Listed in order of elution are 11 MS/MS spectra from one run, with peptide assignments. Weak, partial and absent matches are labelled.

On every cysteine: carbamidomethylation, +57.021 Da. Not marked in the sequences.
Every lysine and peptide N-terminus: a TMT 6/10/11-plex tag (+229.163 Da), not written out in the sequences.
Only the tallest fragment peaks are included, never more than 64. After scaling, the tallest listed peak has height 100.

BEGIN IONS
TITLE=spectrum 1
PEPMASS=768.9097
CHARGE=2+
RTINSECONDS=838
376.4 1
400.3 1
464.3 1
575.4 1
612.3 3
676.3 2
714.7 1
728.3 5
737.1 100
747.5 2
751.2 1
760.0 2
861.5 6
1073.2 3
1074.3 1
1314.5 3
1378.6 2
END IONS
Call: SM[+15.9949]PDNTAAQK
Reliability: 0.90
Marked peaks: 376.4 y1 | 464.3 b2 | 575.4 y3 | 676.3 b4 | 747.5 y5 | 760.0 p-H2O²⁺ | 861.5 y6

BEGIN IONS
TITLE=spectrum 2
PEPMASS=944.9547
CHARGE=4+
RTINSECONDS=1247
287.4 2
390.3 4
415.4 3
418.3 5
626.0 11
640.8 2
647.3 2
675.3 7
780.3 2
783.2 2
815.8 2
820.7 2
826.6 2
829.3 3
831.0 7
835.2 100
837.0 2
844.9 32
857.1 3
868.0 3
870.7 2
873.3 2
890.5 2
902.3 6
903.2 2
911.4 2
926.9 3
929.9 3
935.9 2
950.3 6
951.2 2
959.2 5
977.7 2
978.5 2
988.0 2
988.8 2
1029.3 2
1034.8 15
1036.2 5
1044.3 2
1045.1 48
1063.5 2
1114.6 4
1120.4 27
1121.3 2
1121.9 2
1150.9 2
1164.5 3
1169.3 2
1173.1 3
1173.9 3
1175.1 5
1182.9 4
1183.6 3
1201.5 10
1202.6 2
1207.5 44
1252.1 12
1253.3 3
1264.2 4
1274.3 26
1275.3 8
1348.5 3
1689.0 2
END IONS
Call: GM[+15.9949]PGSP[+15.9949]GGP[+15.9949]GSDGKP[+15.9949]GPP[+15.9949]GSQGESGRP[+15.9949]GPP[+15.9949]GPSGPR
Reliability: 0.60
Other possibilities: GMP[+15.9949]GSP[+15.9949]GGP[+15.9949]GSDGKP[+15.9949]GP[+15.9949]PGSQGESGRP[+15.9949]GPP[+15.9949]GPSGPR 0.15
Localization is not certain.
Marked peaks for the first candidate: 626.0 y13²⁺ | 647.3 a5 | 675.3 b5 | 780.3 y8 | 835.2 y24³⁺ | 844.9 b14²⁺ | 929.9 b16²⁺ | 950.3 y10 | 951.2 y10 iso1 | 1034.8 b18²⁺ or y31³⁺ | 1045.1 y22²⁺ | 1201.5 b35³⁺ | 1252.1 y24²⁺ | 1264.2 b23²⁺ | 1274.3 b12 | 1275.3 b12 iso1

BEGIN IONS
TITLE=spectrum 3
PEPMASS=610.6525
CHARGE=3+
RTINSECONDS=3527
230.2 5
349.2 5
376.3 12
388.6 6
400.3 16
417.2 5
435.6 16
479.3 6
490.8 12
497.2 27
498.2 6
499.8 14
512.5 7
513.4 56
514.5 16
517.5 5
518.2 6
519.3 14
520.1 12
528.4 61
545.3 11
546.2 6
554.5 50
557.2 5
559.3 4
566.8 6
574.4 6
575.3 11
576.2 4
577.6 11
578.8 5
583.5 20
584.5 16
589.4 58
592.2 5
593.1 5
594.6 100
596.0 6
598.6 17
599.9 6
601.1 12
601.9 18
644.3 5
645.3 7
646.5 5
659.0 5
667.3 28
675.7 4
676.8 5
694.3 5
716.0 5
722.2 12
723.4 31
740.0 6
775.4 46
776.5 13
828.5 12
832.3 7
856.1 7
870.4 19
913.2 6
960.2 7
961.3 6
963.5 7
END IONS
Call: VALVYGQM[+15.9949]N[-17.0265]EPPGAR
Reliability: 0.70
Marked peaks: 400.3 y4 or b2 | 435.6 y8²⁺ | 479.3 y5-H2O | 490.8 y9-H2O²⁺ | 497.2 y5 | 498.2 y5 iso1 | 499.8 y9²⁺ | 513.4 b3 | 514.5 b3 iso1 | 519.3 y10-H2O²⁺ | 528.4 y10²⁺ | 545.3 b8-H2O²⁺ | 554.5 b8²⁺ | 667.3 b10²⁺ | 723.4 y7 | 775.4 b5 | 776.5 b5 iso1 | 828.5 b14²⁺ | 870.4 y8

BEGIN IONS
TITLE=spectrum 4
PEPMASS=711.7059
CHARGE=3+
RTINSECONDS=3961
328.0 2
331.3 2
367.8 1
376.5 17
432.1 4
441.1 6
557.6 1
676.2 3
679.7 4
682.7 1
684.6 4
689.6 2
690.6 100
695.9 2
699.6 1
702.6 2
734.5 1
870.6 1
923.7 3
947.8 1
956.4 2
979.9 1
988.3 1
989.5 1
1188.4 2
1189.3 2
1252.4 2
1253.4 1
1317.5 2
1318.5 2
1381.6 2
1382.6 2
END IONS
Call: VSM[+15.9949]FVLGTGDEPPPERR isolated at M+1
Reliability: 0.75
Marked peaks: 328.0 y5²⁺ | 376.5 y6²⁺ | 441.1 y7²⁺

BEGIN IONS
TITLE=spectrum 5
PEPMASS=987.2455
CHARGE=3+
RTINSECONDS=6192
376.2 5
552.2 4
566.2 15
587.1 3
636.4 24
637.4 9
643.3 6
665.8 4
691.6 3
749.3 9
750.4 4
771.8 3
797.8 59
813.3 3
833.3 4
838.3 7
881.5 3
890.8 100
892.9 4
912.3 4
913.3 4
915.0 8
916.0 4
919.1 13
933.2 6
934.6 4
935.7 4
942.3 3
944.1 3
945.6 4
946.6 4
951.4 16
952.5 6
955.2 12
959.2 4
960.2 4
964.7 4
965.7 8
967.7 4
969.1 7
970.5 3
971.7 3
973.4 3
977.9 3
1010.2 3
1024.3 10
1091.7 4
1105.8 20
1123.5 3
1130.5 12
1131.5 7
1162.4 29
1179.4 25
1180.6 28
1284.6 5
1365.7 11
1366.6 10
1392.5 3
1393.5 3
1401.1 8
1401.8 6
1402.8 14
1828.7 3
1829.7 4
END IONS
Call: KKGEPGPPDADGPLYLPYK isolated at M+1
Reliability: 0.99
Marked peaks: 376.2 y1 | 566.2 b4²⁺ | 587.1 b1 | 636.4 y3 | 637.4 y3 iso1 | 749.3 y4 | 750.4 y4 iso1 | 797.8 b9²⁺ | 881.5 b11-H2O²⁺ | 890.8 b11²⁺ | 912.3 y5 | 915.0 y15²⁺ | 919.1 b12²⁺ | 967.7 b13²⁺ | 970.5 y16-H2O²⁺ | 1024.3 b14²⁺ | 1105.8 b15²⁺ | 1130.5 b4 | 1131.5 b4 iso1 | 1162.4 b16²⁺ or y8-NH3 | 1179.4 y8 | 1284.6 b6 | 1365.7 y10 | 1366.6 y10 iso1 | 1828.7 y15

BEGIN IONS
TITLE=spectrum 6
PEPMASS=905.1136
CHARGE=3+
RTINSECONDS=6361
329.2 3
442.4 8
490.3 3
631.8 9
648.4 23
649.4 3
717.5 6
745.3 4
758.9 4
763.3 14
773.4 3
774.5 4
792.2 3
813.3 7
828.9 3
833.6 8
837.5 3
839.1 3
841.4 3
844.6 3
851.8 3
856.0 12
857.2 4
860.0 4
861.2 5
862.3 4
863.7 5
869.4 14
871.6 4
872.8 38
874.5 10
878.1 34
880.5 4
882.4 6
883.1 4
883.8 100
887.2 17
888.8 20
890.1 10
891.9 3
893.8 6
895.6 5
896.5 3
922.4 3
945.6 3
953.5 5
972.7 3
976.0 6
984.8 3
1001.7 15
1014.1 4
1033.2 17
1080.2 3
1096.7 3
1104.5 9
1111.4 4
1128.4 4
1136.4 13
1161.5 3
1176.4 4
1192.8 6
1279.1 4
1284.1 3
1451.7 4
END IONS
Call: VIPSFM[+15.9949]CQAGDFTNHN[+0.9840]GTGGK
Reliability: 0.85
Marked peaks: 329.2 b1 | 442.4 b2 | 490.3 y3 | 631.8 y10²⁺ | 648.4 y5 | 649.4 y5 iso1 | 763.3 y6 | 773.4 b5 | 882.4 y7-H2O | 888.8 y15-NH3²⁺ or y15-H2O²⁺ | 976.0 b15²⁺ | 1033.2 b16²⁺ | 1136.4 y19²⁺ | 1451.7 b11

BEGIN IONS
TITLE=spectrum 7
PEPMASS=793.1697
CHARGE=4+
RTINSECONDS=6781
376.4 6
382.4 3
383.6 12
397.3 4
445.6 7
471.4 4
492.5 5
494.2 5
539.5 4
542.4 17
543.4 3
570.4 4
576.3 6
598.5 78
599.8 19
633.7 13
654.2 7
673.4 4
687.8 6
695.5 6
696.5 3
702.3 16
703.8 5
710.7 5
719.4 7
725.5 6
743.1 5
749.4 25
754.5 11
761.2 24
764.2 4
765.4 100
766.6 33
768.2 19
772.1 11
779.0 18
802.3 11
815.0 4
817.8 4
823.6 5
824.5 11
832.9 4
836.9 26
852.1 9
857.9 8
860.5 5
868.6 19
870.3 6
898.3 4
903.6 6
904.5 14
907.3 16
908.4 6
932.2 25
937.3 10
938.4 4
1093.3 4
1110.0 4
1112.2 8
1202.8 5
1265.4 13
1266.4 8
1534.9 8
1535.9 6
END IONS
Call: ASPLPPPPPPPGAEPACPGSSAAAPEYK isolated at M+1
Reliability: 0.90
Marked peaks: 376.4 y1 | 383.6 y4²⁺ | 539.5 y2 | 542.4 b9²⁺ | 570.4 a4 | 598.5 b4 | 695.5 b5 | 696.5 b5 iso1 | 765.4 y4 | 766.6 y4 iso1 | 768.2 b14²⁺ | 852.1 b16²⁺ | 907.3 y6 | 908.4 y6 iso1 | 932.2 b17²⁺ | 1202.8 b24²⁺ | 1534.9 b14 | 1535.9 b14 iso1

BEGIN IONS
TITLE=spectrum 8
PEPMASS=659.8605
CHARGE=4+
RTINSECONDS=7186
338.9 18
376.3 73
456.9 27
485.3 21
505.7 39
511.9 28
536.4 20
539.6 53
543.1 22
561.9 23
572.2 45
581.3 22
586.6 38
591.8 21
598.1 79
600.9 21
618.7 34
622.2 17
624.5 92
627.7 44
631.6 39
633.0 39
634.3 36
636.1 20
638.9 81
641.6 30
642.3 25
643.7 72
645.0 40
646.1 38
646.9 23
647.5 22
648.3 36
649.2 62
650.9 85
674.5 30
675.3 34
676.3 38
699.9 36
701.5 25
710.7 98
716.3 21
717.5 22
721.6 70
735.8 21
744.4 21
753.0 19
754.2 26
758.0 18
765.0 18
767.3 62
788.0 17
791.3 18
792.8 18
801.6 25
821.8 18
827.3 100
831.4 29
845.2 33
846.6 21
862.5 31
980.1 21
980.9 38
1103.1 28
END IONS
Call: NVESGEEELASKLDHYK isolated at M+1
Reliability: 0.98
Marked peaks: 338.9 y3²⁺ | 376.3 y1 | 511.9 y9³⁺ | 572.2 b3 | 642.3 b4-NH3 | 676.3 y3 | 699.9 b15³⁺ | 701.5 y8-H2O²⁺ | 710.7 y8²⁺ | 716.3 b5 | 754.2 b16³⁺ | 765.0 y16³⁺ | 767.3 y9²⁺ | 791.3 y4 | 831.4 y10²⁺ | 845.2 b6 | 980.9 b14²⁺

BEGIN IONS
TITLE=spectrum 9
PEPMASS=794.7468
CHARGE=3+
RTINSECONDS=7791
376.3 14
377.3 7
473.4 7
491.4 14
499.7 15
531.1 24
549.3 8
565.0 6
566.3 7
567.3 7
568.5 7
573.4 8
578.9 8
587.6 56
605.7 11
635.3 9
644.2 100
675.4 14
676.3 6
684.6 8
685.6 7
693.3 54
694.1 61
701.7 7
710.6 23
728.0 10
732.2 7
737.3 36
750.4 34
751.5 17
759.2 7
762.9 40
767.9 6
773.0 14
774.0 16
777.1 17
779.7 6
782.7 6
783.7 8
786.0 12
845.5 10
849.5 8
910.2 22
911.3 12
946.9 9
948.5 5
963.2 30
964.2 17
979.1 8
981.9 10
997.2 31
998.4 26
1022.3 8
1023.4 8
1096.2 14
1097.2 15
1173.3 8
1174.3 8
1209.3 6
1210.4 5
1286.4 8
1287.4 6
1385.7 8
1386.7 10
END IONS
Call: FSPNSSNPIIVSCGW[+15.9949]DK
Reliability: 0.90
Marked peaks: 376.3 y1 | 491.4 y2 | 531.1 b8²⁺ | 587.6 b9²⁺ | 605.7 y8²⁺ | 644.2 b10²⁺ | 675.4 b4 | 693.3 y3 | 710.6 y10²⁺ | 728.0 b12-H2O²⁺ | 732.2 y4-H2O | 737.3 b12²⁺ | 750.4 y4 | 751.5 y4 iso1 | 845.5 b14²⁺ or y13-H2O²⁺ | 849.5 b6 | 910.2 y5 | 946.9 b15²⁺ | 963.2 b7 | 964.2 b7 iso1 | 997.2 y6 | 1286.4 b10 | 1287.4 b10 iso1 | 1385.7 b11

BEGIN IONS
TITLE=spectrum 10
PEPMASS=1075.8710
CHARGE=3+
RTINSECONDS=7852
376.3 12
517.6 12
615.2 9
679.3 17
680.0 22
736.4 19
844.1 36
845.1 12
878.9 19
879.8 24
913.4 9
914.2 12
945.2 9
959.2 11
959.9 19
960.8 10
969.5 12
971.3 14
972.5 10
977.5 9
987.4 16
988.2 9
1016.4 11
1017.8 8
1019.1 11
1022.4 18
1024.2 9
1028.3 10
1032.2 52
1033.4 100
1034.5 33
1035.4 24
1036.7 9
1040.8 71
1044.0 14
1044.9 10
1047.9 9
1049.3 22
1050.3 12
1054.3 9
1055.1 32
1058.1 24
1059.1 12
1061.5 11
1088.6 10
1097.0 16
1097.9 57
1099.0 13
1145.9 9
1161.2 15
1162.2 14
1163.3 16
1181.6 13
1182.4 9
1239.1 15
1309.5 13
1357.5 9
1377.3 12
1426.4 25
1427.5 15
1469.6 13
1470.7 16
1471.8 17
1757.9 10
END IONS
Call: AYHEQ[+0.9840]LSVAEITNACFEPANQM[+15.9949]VK
Reliability: 0.35
Other possibilities: AYHEQLSVAEITNACFEPAN[+0.9840]QM[+15.9949]VK 0.25; AYHEQLSVAEITN[+0.9840]ACFEPANQM[+15.9949]VK 0.20; AYHEQLSVAEITNACFEPANQ[+0.9840]M[+15.9949]VK 0.10
Localization is not certain.
Marked peaks for the first candidate: 376.3 y1 | 680.0 b10²⁺ | 736.4 b11²⁺ | 844.1 b13²⁺ | 879.8 b14²⁺ | 959.9 b15²⁺ | 1033.4 b16²⁺ | 1088.6 b17-H2O²⁺ | 1097.9 b17²⁺ | 1145.9 b18²⁺ | 1181.6 b19²⁺ | 1471.8 b11 | 1757.9 b14

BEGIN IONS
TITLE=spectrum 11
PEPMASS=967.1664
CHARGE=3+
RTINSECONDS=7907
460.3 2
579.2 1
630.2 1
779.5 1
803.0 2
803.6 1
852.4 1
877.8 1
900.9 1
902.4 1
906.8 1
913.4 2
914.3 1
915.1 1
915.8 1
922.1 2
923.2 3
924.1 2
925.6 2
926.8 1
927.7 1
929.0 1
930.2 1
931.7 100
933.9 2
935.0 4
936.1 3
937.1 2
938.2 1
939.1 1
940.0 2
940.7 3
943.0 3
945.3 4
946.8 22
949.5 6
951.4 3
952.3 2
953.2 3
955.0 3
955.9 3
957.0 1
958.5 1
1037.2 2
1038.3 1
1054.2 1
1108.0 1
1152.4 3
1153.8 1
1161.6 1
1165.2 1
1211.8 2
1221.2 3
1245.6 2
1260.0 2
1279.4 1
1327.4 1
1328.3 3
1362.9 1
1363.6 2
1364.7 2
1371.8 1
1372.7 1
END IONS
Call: no confident match

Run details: The biological material was derived from Homo sapiens. The study tests whether modulating Wnt signalling (WNT3A, WNT4, WNT5A, WNT5B, WNT5A plus WNT5B, or the tankyrase inhibitor G007-LK) helps hiPSC-derived stage 7 insulin-producing cells mature toward adult human islets. Cells from three hiPSC lines at stages S6, S7 day 7, S7 day 14 and Wnt-modulated S7 cells, together with pooled adult human islets, were compared by TMT 11-plex global proteomics. Each LC-MS run is one basic-pH fraction of a multiplexed pool, so each run holds all conditions. Cells and islets lysed, FASP digestion, TMT 11-plex labelling, offline basic pH reversed-phase fractionation into 12 fractions; nanoLC (Accucore C18, 2.5 h gradient) on Orbitrap Fusion with multi-notch SPS-MS3 quantification. Digestion protease: trypsin. Spectra from Orbitrap Fusion, fragmentation method CID. Fragment m/z values are accurate only to about 0.5.